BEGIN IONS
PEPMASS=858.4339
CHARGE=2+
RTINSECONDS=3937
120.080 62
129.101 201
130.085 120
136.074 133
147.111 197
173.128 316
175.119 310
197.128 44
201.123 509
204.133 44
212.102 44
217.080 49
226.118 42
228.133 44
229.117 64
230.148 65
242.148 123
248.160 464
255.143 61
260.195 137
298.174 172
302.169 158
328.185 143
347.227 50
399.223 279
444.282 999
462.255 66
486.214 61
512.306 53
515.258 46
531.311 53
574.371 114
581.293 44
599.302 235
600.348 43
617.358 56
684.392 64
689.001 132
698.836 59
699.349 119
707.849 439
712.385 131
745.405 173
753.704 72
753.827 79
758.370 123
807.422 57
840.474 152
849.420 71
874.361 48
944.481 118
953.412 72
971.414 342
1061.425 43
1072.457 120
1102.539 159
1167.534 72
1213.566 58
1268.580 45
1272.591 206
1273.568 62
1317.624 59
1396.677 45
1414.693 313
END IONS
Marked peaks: 444.28 is y4, 201.12 is b2, 248.16 is y2, 707.85 is y13^2, 173.13 is a2, 1414.69 is y13, 399.22 is b4, 1272.59 is b12, 129.10 is y1-H2O, 147.11 is y1, 298.17 is int PVT, 1102.54 is y10, 302.17 is b3, 758.37 is y14^2, 130.09 is y1-NH3, 699.35 is y13-NH3^2, 944.48 is y8, 849.42 is prec-H2O^2, 230.15 is y2-H2O, 120.08 is imm(F), 1317.62 is y12, 698.84 is y13-H2O^2, 1213.57 is y11-NH3, 807.42 is y7, 347.23 is y3, 1396.68 is y13-H2O, 197.13 is int PV
Best candidate: SLTPSQGTHTFDPVTK - 99%
Molecular formula: C75H118N20O26; Calculated mass: 1714.8526 Da; Precursor mass error: +0.4 ppm; Backbone bonds with an ion: 10 of 15; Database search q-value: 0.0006; Organism: Mus musculus; Observed mass: 1714.853 Da; Order not shown by the fragments: S1-L2, S5-Q6, G7-T8, T10-D12

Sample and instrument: The sample was prepared from Mus musculus. For digestion, trypsin was used. Measured on Q Exactive Plus (HCD).